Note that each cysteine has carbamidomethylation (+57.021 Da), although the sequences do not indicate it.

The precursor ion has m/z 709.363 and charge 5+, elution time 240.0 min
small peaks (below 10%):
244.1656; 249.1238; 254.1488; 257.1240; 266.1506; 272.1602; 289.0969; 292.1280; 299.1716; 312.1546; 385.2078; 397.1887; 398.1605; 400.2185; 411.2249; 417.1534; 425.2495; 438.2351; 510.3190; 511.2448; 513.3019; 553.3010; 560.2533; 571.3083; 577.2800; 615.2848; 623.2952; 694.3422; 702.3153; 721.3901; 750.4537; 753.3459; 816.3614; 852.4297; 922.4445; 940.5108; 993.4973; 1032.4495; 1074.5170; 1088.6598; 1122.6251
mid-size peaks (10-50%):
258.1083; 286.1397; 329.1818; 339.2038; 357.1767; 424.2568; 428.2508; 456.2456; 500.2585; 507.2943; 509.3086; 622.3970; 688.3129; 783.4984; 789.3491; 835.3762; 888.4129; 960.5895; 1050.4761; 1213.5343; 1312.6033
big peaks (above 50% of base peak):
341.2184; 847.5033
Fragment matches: 244.1656 y2, 341.2184 y3, 509.3086 y5, 622.3970 y6, 750.4537 y7, 847.5033 y8, 424.2568 y8^2, 960.5895 y9, 258.1083 b3, 357.1767 b4, 456.2456 b5, 553.3010 b6, 721.3901 b8, 852.4297 b9, 438.2351 b5-H2O, 329.1818 a4, 428.2508 a5, 254.1488 internal TGL-H2O, 257.1240 internal QQ, 266.1506 internal PPA, 272.1602 internal TGL, 286.1397 internal GEV, 289.0969 internal CQ, 292.1280 internal YQ, 299.1716 internal GLQ, 339.2038 internal QIP, 385.2078 internal GEVV, 397.1887 internal PPAM, 400.2185 internal QTGL, 417.1534 internal CQQ, 507.2943 internal PQLPA, 560.2533 internal PPAMY, 688.3129 internal PPAMYQ
Sequences that fit: {"AGEVVPPAMYQFSQYVCQQTGLQIPQLPAPPK": "fairly high"}
PTMs: only the fixed ones | Molecular formula: C161H248N40O46S2 | Intensity explained: 68% | Protein's organism: Homo sapiens | Residues whose order the peaks leave open: A1-E3, P7-A8, Y10-Q23, P28-A29, P31-K32

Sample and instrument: Sample origin: Homo sapiens. Sample conditions: material: cell line; strain: JHOS4. Proteolysis: trypsin. Fragmentation by HCD.